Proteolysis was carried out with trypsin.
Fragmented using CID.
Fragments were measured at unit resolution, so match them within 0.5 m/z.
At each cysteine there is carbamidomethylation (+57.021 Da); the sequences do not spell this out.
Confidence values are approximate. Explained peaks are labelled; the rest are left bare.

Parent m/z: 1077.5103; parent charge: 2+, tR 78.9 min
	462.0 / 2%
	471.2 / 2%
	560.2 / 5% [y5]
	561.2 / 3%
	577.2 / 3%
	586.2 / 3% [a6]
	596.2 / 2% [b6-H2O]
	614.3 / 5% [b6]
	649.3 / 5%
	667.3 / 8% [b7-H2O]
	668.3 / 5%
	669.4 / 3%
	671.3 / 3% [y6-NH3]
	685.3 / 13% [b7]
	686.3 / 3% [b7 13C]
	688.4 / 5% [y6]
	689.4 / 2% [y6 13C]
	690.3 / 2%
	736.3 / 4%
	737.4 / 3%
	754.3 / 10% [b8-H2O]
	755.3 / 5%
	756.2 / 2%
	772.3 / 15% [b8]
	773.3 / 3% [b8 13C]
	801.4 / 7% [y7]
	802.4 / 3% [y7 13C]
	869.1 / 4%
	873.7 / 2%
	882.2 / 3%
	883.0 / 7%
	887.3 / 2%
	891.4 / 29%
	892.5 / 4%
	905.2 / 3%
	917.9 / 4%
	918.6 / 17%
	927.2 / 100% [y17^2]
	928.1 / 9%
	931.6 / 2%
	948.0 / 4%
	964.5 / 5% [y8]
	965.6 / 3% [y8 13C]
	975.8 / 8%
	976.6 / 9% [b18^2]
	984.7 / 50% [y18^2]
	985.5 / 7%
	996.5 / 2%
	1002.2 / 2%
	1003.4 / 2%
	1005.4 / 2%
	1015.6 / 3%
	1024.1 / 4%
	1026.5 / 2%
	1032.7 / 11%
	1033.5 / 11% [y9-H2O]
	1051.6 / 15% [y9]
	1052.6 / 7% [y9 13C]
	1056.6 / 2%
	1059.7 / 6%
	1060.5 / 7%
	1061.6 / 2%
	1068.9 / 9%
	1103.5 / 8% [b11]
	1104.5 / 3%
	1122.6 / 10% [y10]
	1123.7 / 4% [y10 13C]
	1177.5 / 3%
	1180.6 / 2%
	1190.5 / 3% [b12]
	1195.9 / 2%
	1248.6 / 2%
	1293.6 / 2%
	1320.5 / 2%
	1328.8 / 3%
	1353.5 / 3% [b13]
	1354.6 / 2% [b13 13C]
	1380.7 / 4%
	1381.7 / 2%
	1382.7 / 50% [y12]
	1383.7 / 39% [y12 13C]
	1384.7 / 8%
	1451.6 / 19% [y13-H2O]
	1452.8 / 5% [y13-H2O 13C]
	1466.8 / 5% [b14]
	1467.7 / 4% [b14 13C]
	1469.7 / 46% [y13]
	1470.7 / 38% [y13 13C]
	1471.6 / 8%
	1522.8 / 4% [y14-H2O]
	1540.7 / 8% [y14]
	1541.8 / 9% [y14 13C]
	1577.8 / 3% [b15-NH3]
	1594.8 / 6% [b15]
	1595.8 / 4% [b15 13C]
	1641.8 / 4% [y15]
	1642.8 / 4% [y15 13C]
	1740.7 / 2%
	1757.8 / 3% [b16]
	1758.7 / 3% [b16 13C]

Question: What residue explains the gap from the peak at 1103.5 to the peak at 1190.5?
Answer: Between the peaks lies a gap of 87.0, matching serine (S), for which the residue mass is 87.0.

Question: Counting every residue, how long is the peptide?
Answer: 20 amino acid residues.

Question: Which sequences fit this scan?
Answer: SVDPNTASPYASYLQYGHIA 99%

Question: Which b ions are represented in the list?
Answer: b6, b7, b8, b11, b12, b13, b14, b15, b16 and b18.

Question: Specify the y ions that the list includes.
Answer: y5, y6, y7, y8, y9, y10, y12, y13, y14, y15, y17 and y18.

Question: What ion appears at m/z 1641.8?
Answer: The identity of the m/z 1641.8 peak is y15: the last 15 residues (TASPYASYLQYGHIA), charge 1+.